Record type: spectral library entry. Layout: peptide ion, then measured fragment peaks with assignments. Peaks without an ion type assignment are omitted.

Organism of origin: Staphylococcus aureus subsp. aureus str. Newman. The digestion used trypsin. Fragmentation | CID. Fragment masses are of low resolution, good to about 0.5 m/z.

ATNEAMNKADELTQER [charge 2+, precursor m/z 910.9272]
533.32|0.19 "y4"
646.42|0.32 "y5"
703.40|0.30 "y12 2+"
715.38|0.10 "b7-NH3"
757.46|0.09 "y6-H2O"
768.18|0.25 "y13 2+"
775.45|0.70 "y6"
776.35|0.11 "y6 iso1"
824.84|0.16 "y14 2+"
875.44|0.12 "y15 2+"
890.40|0.41 "y7"
891.42|0.16 "y7 iso1"
901.84|0.39 "precursor-H2O 2+"
961.49|1.00 "y8"
962.54|0.36 "y8 iso1"
1046.46|0.47 "b10"
1047.54|0.10 "b10 iso1"
1089.63|0.42 "y9"
1090.58|0.10 "y9 iso1"
1186.61|0.13 "y10-NH3"
1203.60|0.49 "y10"
1204.56|0.16 "y10 iso1"
1317.71|0.10 "y11-NH3"
1334.70|0.57 "y11"
1335.75|0.23 "y11 iso1"
1405.80|0.25 "y12"
1406.74|0.16 "y12 iso1"
Est. probability: 99%

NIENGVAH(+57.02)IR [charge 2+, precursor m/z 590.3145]
200.20|0.24 "a2"
228.17|0.12 "b2"
288.26|0.18 "y2"
357.22|0.11 "b3"
467.97|0.34 "y8-H2O 2+"
476.92|0.45 "y8 2+"
482.42|0.29 "y3"
533.44|0.21 "y9 2+"
553.38|0.62 "y4"
554.47|0.25 "y4 iso1"
581.23|1.00 "precursor-H2O 2+"
709.48|0.40 "y6"
823.54|0.58 "y7"
824.58|0.15 "y7 iso1"
892.51|0.16 "b8"
935.56|0.10 "y8-NH3"
952.55|0.75 "y8"
953.60|0.24 "y8 iso1"
1005.65|0.16 "b9"
Est. probability: 90%